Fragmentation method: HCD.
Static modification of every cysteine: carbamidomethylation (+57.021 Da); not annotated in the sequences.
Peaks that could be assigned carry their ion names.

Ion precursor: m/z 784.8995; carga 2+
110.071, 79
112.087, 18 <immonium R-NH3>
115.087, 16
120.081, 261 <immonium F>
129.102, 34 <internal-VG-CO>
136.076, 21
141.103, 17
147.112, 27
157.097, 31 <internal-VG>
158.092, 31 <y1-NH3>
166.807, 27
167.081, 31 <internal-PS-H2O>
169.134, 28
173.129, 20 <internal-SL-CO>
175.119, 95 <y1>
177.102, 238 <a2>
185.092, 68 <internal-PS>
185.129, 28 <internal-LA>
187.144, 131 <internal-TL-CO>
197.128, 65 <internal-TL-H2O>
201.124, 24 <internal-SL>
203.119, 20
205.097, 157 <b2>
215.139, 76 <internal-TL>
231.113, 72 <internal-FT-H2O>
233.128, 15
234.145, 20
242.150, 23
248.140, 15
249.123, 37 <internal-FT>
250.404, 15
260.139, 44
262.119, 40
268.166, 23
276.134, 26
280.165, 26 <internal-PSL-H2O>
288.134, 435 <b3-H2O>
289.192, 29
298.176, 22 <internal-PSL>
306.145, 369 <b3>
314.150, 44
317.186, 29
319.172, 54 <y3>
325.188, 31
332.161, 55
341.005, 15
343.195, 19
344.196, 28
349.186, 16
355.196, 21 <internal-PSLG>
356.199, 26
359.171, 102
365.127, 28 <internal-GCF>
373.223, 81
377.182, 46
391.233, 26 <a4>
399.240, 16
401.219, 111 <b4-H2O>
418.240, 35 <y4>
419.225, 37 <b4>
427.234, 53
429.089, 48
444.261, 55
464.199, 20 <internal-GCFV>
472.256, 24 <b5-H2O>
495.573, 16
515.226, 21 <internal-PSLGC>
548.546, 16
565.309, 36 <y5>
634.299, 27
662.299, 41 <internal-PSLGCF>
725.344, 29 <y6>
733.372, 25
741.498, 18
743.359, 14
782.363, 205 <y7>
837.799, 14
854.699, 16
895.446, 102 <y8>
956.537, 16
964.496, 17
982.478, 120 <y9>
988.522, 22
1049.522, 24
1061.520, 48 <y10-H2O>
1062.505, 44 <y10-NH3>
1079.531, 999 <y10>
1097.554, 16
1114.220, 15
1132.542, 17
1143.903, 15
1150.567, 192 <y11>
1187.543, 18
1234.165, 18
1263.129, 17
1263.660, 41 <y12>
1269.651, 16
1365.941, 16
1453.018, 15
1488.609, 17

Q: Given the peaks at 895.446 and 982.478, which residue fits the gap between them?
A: The two peaks differ by 87.032; this matches serine (S), residue mass 87.032.

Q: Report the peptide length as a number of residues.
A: 15 residues long.

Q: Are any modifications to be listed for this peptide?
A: None to report.

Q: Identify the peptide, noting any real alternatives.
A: GFTLAPSLGCFVGSR
Reliability: secure, 99%

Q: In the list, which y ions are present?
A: y1, y3, y4, y5, y6, y7, y8, y9, y10, y11 and y12.

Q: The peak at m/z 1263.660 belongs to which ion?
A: What appears at m/z 1263.660 is y12, namely the last 12 residues (LAPSLGCFVGSR), charge 1+.

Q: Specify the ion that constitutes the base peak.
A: The m/z 1079.531 peak is y10, meaning the last 10 residues (PSLGCFVGSR), charge 1+.